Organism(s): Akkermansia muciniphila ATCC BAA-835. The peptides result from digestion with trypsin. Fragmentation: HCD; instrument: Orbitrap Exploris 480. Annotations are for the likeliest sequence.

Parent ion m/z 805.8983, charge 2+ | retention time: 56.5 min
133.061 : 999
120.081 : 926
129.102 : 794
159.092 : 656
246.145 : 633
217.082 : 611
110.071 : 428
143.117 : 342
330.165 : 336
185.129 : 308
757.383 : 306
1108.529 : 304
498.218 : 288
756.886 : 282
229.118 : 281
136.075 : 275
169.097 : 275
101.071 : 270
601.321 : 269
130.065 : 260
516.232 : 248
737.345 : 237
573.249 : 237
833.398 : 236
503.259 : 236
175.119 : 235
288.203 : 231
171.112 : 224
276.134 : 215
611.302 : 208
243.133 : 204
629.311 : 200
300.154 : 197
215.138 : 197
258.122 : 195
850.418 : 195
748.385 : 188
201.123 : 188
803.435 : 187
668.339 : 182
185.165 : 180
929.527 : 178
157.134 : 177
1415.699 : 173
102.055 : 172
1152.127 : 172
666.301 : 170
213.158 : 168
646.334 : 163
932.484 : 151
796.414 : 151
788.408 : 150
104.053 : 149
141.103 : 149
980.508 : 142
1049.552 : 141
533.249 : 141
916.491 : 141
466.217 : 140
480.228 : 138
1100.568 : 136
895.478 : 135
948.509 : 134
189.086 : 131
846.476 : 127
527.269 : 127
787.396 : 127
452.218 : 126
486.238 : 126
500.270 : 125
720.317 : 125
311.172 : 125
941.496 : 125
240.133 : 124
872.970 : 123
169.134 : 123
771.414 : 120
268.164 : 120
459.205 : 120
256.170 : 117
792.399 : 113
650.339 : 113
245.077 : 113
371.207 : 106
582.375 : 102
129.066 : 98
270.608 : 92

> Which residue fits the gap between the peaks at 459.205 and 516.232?
Delta = 57.027; match: glycine (G) (residue mass 57.021).

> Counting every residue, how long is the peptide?
14 amino acid residues.

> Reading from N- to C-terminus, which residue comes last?
Asparagine [N].

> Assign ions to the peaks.
133.061 (y1); 246.145 (y2); 503.259 (y4); 217.082 (b2); 330.165 (b3); 459.205 (b4); 516.232 (b5); 629.311 (b6); 833.398 (b8); 1108.529 (b10); 229.118 (y2-NH3); 300.154 (y3-NH3); 486.238 (y4-NH3); 498.218 (b5-H2O); 611.302 (b6-H2O); 189.086 (a2); 601.321 (a6); 371.207 (int(WAL)); 533.249 (int(FQWA)); 101.071 (imm(Q)); 102.055 (imm(E)); 120.081 (imm(F)); 159.092 (imm(W))

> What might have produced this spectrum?
SELEGIGFFQWALN 0.99

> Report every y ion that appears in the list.
y1, y2 and y4.

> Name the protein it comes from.
Dihydrodipicolinate synthetase (Amuc_1946, B2UNP3), residues 292 to 305.